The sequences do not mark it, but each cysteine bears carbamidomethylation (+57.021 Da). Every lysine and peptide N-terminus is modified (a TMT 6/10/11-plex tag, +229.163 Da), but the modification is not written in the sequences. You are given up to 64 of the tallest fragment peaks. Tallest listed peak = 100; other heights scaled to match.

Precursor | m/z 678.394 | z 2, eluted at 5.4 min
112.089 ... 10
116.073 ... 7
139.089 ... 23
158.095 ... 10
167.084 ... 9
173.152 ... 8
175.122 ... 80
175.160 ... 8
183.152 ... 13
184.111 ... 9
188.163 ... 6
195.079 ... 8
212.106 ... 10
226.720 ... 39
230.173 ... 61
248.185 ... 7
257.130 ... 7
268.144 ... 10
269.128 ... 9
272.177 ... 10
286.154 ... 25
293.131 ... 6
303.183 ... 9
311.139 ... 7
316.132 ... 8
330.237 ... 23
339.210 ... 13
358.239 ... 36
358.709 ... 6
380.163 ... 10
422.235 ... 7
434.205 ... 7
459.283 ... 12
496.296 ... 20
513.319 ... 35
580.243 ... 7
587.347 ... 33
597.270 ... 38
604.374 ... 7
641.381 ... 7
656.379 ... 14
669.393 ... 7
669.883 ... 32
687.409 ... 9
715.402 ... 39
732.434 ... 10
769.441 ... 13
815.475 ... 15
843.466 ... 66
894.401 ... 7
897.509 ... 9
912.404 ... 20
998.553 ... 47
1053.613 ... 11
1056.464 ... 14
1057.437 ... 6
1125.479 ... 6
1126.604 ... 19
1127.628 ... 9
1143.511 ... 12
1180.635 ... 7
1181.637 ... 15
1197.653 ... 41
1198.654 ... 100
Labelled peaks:
| m/z | ion |
|---|---|
| 175.122 | y1 |
| 303.183 | y2 |
| 513.319 | y4 |
| 641.381 | y5 |
| 769.441 | y6 |
| 897.509 | y7 |
| 998.553 | y8 |
| 358.239 | b1 |
| 459.283 | b2 |
| 587.347 | b3 |
| 715.402 | b4 |
| 843.466 | b5 |
| 1053.613 | b7 |
| 158.095 | y1-17 |
| 286.154 | y2-17 |
| 496.296 | y4-17 |
| 330.237 | a1 |
| 687.409 | a4 |
| 815.475 | a5 |
| 669.393 | p-18^2 |
| 669.883 | p-17^2 |
| 257.130 | QQ internal |
| 339.210 | QPI internal |
| 112.089 | immonium R-17 |
| 230.173 | cleaved tag |
Best candidate: QTQQQPIQR
Confidence: 0.99
Mods: only the fixed ones
Formula: C54[13C]4H99N18[15N]O18
Calculated mass: 1354.7520 Da
Matched intensity: 53%
Source protein: Homeodomain-like superfamily protein (T7M13.16, Q9SG82)
Residues: 290-298
Precursor neutral mass: 1354.773 Da
Order not shown by the fragments: P6-I7

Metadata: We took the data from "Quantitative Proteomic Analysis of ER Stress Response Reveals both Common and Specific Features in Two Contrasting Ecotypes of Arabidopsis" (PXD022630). Sampled organism(s): Arabidopsis thaliana. Recorded for this sample: material: whole seedlings. The protease here was trypsin. Peptides were fragmented with HCD and the spectra were recorded on Q Exactive.